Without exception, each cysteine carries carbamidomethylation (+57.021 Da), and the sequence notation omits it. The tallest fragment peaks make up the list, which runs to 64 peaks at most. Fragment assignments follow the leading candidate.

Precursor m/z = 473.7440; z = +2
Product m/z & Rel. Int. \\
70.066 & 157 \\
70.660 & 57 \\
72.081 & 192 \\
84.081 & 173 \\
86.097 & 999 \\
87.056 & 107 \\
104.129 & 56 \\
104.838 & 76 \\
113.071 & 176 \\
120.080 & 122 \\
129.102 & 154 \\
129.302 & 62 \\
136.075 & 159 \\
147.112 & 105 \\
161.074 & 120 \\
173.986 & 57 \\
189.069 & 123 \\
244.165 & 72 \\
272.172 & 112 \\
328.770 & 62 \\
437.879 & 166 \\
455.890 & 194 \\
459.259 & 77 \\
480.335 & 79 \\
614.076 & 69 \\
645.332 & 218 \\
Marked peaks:
m/z 147.112: y1+
m/z 244.165: y2+
m/z 459.259: y4+
m/z 645.332: y5+
m/z 189.069: b2+
m/z 129.102: y1-H2O+
m/z 161.074: a2+
m/z 70.066: imm P
m/z 84.081: imm K-NH3
m/z 86.097: imm L/I
m/z 87.056: imm N
Call: GMIWTNPK (high, 99%)
Molecular formula: C43H67N11O11S; Calculated monoisotopic mass: 945.4742 Da; Bond coverage: 5 of 7; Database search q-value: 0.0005; Protein match: Subtilase family protein (SAMN05444388_101751, A0A1M5H8U8); Residues: 104-111; Protein's organism: Flavobacterium johnsoniae; Measured neutral mass: 945.473 Da; Order taken from the database: G1-M2, T5-N6

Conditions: Origin (species): Flavobacterium johnsoniae. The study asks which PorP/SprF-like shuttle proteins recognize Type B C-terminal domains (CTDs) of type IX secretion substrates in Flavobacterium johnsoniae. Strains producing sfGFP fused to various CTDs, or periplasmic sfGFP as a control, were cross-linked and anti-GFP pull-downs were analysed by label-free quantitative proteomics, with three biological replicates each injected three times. The digest was prepared with trypsin. Acquisition was done on Q Exactive Plus. Fragment m/z values are singly charged equivalents where a charge could be assigned, and as recorded otherwise.